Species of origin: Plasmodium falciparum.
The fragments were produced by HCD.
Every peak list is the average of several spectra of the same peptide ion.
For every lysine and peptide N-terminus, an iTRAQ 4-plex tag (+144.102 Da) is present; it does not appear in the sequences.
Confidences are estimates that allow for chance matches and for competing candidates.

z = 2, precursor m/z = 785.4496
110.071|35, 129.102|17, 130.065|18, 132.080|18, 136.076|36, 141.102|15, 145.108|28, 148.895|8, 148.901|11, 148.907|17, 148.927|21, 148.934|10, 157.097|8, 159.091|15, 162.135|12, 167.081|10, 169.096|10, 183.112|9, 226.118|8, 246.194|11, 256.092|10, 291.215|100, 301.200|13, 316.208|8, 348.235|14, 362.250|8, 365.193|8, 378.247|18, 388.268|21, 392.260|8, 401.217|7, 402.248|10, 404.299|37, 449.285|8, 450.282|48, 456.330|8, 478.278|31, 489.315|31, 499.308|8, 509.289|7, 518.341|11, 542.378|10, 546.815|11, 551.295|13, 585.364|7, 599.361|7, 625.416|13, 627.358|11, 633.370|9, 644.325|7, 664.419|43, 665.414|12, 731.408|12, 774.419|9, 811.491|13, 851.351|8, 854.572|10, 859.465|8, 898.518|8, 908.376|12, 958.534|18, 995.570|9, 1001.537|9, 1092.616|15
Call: YGLPPSFPYLK (prob. 99%)
Mods: only the fixed ones
Theoretical neutral mass: 1568.8846 Da
Explained intensity: 40%
Bond coverage: 8 of 10
Residues the ladder does not order: Y1-G2, P8-Y9
Annotated peaks: y1 +K = 291.215; y2 +L = 404.299; y4 +PY = 664.419; y5 +F = 811.491; y6 +S = 898.518; y7 +P = 995.570; y8 +P = 1092.616; y8++ = 546.815; b2 +YG = 365.193; b3 +L = 478.278; a3 = 450.282; imm(Y) = 136.076; tag ion = 145.108; y4 13C = 665.414